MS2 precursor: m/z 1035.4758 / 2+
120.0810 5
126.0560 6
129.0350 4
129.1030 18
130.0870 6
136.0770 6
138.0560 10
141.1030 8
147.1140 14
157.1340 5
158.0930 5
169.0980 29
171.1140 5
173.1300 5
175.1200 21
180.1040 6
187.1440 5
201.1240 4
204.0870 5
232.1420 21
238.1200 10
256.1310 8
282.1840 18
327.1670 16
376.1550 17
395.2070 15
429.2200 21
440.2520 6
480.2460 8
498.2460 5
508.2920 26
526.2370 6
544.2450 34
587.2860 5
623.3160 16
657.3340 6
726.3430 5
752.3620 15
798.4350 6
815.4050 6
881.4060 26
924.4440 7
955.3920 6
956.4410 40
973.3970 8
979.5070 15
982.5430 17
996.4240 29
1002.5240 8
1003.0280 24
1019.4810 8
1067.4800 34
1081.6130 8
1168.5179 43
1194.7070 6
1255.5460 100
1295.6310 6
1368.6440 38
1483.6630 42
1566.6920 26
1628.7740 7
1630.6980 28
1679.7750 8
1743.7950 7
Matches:
  ASPALM(+15.99)DLSTADEEDLYGR	0.99
Mods: oxidation on M6 | Molecular formula: C86H136N22O35S | Calculated monoisotopic mass: 2068.9259 Da | Precursor mass error: +5.4 ppm | Share of listed intensity explained: 77% | Measured neutral mass: 2068.937 Da | Residues the ladder does not order: A1-S2
Fragment matches: 136.0770 = Y immonium; 141.1030 = PA-28 internal; 158.0930 = y1-17; 169.0980 = PA internal; 173.1300 = LS-28 internal; 175.1200 = y1; 201.1240 = LS internal; 232.1420 = y2; 238.1200 = b3-18; 256.1310 = b3; 282.1840 = PAL internal; 327.1670 = b4; 376.1550 = LM(+15.99)D internal; 395.2070 = y3; 429.2200 = PALM(+15.99) internal; 440.2520 = b5; 508.2920 = y4; 544.2450 = PALM(+15.99)D internal; 587.2860 = b6; 623.3160 = y5; 657.3340 = PALM(+15.99)DL internal; 752.3620 = y6; 815.4050 = b8; 881.4060 = y7; 924.4440 = y17-64^2; 956.4410 = y17^2; 996.4240 = y8; 1067.4800 = y9; 1168.5179 = y10; 1255.5460 = y11; 1368.6440 = y12; 1483.6630 = y13; 1566.6920 = y14-64; 1630.6980 = y14; 1679.7750 = y15-64; 1743.7950 = y15

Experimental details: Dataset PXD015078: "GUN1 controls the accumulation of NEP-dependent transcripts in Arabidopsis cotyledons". The biological material was derived from Arabidopsis thaliana. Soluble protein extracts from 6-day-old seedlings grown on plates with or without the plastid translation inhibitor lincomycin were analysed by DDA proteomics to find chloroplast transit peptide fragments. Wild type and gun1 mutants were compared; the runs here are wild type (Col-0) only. The sample: strain: Col-0; genotype: wild type; material: seedlings (cotyledons); treatment: lincomycin; time: 6 days after sowing; extract: soluble protein fraction. The peptides result from digestion with trypsin. What were the spectra measured on? Q Exactive.